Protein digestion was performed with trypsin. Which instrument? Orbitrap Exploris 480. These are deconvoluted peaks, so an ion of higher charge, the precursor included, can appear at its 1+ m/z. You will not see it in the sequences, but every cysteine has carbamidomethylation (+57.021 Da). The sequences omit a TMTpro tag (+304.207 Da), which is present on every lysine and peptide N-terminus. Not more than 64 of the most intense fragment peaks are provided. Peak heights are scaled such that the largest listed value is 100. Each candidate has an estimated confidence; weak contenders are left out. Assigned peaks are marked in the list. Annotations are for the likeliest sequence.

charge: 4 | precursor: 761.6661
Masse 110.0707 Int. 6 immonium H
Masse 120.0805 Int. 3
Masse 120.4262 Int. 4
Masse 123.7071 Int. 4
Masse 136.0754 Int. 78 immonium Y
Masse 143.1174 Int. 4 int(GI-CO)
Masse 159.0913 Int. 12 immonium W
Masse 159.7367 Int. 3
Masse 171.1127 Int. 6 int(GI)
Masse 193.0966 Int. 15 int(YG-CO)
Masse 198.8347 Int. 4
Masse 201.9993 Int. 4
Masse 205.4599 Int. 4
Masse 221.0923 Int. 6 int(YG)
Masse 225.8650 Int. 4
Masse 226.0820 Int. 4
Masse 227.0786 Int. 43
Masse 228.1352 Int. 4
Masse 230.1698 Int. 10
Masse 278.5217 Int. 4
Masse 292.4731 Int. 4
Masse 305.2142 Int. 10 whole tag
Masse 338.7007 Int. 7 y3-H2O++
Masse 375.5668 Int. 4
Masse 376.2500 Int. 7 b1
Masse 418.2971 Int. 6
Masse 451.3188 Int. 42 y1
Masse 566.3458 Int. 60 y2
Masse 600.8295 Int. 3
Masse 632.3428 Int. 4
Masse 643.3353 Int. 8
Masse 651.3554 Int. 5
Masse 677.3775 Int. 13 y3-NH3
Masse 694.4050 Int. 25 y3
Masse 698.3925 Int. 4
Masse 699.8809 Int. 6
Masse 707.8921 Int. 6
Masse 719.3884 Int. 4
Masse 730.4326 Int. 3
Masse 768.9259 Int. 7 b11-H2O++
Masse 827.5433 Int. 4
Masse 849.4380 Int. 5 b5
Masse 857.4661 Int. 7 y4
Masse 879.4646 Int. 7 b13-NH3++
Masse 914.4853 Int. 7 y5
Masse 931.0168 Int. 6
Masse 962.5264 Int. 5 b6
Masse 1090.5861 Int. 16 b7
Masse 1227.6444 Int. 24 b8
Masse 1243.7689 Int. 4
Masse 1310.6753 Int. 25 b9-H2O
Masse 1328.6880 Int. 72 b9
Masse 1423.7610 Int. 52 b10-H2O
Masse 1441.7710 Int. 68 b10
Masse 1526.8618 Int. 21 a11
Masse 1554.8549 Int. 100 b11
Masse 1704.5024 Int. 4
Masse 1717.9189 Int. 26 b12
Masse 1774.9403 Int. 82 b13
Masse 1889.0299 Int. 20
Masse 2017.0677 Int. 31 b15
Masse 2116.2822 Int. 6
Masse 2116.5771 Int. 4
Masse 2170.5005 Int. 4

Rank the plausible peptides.
AETWGIQHTLLYGIELGYQDK
Estimated confidence: confident
Not ruled out: none

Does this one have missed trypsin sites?
None were missed.

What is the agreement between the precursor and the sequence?
Calc. m/z 761.6651, error +1.4 ppm.

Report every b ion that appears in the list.
b1, b5, b6, b7, b8, b9, b10, b11, b12, b13 and b15.

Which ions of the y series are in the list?
y1, y2, y3, y4 and y5.